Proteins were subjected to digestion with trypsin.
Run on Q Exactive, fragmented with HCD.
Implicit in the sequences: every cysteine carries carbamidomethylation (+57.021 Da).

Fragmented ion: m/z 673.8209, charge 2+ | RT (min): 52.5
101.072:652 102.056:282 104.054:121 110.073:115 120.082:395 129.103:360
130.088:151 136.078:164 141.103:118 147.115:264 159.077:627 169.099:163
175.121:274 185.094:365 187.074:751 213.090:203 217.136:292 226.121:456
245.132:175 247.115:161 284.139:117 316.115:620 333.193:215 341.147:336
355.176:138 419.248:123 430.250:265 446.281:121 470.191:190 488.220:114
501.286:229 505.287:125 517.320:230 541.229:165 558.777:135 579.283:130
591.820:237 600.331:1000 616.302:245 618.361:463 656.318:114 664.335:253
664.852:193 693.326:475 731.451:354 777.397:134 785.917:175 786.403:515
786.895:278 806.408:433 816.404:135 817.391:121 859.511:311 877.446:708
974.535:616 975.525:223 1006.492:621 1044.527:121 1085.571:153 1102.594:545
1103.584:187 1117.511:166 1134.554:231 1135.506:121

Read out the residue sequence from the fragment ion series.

Precursor m/z 673.8209 at 2+ works out to 1345.627 Da neutral mass.

Take water plus a proton (19.018) as the start and read the y series from the C-terminus:
y1 175.121: +156.103 = R
y3 419.248: +244.127 = a gap, perhaps F + P, or L/I + M
y4 579.283: +160.035 = C(+57.02)
y5 693.326: +114.043 = N
y6 806.408: +113.082 = L/I
y7 877.446: +71.038 = A
y8 1006.492: +129.046 = E
y9 1134.554: +128.062 = Q
Step from the last y ion to MH+: 212.08 = a gap, perhaps D + P

Series: b; read from: N-terminus; start: a proton (1.007):
b2 213.090: +212.083 = a gap, perhaps D + P
b3 341.147: +128.057 = Q
b4 470.191: +129.044 = E
b5 541.229: +71.038 = A

So far the sequence reads [212.083 Da]QEALNC[244.127 Da]R, with masses in place of the unread parts. Any L could be I.

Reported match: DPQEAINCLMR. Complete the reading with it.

- DP: calculated 212.080, observed 212.083
- LM: calculated 244.125, observed 244.127
The peptide's calculated mass is 1345.612 Da.

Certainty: 0.99
Assignments:
mz,ion
101.072,imm(Q)
102.056,imm(E)
104.054,imm(M)
175.121,y1
185.094,a2
213.090,b2
341.147,b3
419.248,y3
470.191,b4
541.229,b5
558.777,y9-18^2
579.283,y4
616.302,y10^2
693.326,y5
806.408,y6
877.446,y7
1006.492,y8
1117.511,y9-17
1134.554,y9